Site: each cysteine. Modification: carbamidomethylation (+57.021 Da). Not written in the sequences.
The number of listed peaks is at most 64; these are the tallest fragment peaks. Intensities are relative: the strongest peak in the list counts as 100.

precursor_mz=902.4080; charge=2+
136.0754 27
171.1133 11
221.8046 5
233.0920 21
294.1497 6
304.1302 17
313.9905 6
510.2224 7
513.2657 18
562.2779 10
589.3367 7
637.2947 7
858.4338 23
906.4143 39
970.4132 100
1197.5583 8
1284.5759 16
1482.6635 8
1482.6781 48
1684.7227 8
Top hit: YSAPTSNLPSEFSEM(ox)K
Chance of being right: 0.90
Could also be: none found
Mods: oxidation on M15; Theoretical neutral mass: 1802.8033 Da; Explained intensity: 78%; Backbone bonds with an ion: 6 of 15; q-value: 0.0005; Protein: Glucans biosynthesis protein G (opgG, Q9HUA5); Order taken from the database: Y1-A3, P4-T5, N7-L8, P9-F12, S13-E14, M15-K16
Assignments: 294.1497 is y2; 510.2224 is y4; 970.4132 is y8; 1197.5583 is y10; 1284.5759 is y11; 1482.6781 is y13; 906.4143 is y8-64; 233.0920 is b2-18; 304.1302 is b3-18; 513.2657 is int. PTSNL; 136.0754 is immonium Y

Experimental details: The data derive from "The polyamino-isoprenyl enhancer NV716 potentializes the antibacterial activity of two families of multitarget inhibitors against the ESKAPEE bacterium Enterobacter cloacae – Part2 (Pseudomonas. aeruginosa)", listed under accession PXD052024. The sample was prepared from Pseudomonas aeruginosa BWHPSA046. Digestion was done with trypsin. What were the spectra measured on? Q Exactive Plus. Peaks come from MaxQuant's processed lists, in which most multiply charged fragments are given as 1+.